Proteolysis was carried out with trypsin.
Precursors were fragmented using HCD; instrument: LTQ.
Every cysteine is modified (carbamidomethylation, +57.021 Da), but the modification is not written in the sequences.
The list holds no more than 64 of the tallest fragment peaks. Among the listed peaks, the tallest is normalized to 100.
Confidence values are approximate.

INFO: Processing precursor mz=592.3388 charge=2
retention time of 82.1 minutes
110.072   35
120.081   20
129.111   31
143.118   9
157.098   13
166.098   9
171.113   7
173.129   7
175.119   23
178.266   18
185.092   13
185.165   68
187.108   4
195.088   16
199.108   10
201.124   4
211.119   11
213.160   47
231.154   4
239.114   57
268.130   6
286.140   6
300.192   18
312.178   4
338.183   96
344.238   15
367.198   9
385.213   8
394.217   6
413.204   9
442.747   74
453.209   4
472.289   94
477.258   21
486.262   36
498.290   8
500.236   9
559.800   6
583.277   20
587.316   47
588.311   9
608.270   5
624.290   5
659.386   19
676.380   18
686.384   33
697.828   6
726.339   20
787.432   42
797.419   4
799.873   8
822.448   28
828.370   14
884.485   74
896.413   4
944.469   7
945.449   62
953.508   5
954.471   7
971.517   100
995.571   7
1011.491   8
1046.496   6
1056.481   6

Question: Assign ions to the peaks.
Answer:
* 175.119 = y1 +R
* 472.289 = y4 +PVT
* 587.316 = y5 +D
* 686.384 = y6 +V
* 787.432 = y7 +T
* 394.217 = y7^2+
* 884.485 = y8 +P
* 442.747 = y8^2+
* 971.517 = y9 +S
* 486.262 = y9^2+
* 213.160 = b2 +LV
* 300.192 = b3 +S
* 498.290 = b5 +PT
* 385.213 = y7-H2O^2+
* 953.508 = y9-H2O
* 477.258 = y9-H2O^2+
* 185.165 = a2
* 157.098 = int. SP-CO
* 171.113 = int. PT-CO
* 173.129 = int. TV-CO
* 185.092 = int. SP
* 187.108 = int. VS
* 199.108 = int. PT
* 201.124 = int. TV
* 268.130 = int. SPT-H2O
* 286.140 = int. SPT
* 413.204 = int. PTVD

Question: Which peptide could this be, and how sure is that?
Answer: LVSPTVDPVTR, 99%

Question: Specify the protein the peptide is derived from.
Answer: HlyD family secretion protein (RHE_CH03298, Q2K524), residues 278 to 288.